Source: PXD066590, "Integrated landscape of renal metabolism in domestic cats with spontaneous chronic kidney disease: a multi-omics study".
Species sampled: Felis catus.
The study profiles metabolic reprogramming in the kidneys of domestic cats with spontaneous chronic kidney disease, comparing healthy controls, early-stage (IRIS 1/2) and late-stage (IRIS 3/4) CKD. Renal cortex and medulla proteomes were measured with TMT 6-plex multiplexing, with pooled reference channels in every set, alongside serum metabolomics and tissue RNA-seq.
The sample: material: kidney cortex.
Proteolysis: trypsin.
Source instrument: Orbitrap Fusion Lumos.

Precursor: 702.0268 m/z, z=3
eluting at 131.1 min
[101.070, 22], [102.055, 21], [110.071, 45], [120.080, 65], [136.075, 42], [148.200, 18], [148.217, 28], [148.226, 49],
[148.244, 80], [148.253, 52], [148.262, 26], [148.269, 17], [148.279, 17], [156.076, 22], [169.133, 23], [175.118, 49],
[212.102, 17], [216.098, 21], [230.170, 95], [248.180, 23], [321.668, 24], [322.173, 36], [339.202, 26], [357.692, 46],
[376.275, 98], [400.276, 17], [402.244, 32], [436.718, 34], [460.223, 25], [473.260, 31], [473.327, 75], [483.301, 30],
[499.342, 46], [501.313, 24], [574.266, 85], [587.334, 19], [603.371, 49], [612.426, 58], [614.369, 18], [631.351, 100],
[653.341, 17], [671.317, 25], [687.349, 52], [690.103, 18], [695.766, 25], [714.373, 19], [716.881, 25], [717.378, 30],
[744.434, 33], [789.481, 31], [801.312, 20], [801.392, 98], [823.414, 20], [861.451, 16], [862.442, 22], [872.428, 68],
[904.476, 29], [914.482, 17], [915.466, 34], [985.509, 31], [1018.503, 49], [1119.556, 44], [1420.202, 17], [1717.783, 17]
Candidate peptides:
1. (tmt)-DDNINALTNC(cam)ITQLNR [99%]
Modifications: a TMT 6/10/11-plex tag on the N-terminus and carbamidomethylation on C10
Formula: C83[13C]4H147N26[15N]O31S
Theoretical neutral mass: 2103.0582 Da
Precursor error: +0.2 ppm
Matched intensity: 33%
Bond coverage: 11 of 15
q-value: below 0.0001
Protein: SH3 domain-containing protein (MIA3, A0ABI7W3I9)
Position in protein: 1403-1418
Protein's organism: Felis catus
Order not shown by the fragments: D1-D2, N9-C10, T12-Q13, L14-N15
Annotation: {"101.070": "Q immonium", "175.118": "y1", "230.170": "cleaved tag", "402.244": "y3", "460.223": "b2", "574.266": "b3", "631.351": "y5", "687.349": "b4", "744.434": "y6", "801.392": "b5", "872.428": "b6", "985.509": "b7", "1018.503": "y8", "1119.556": "y9"}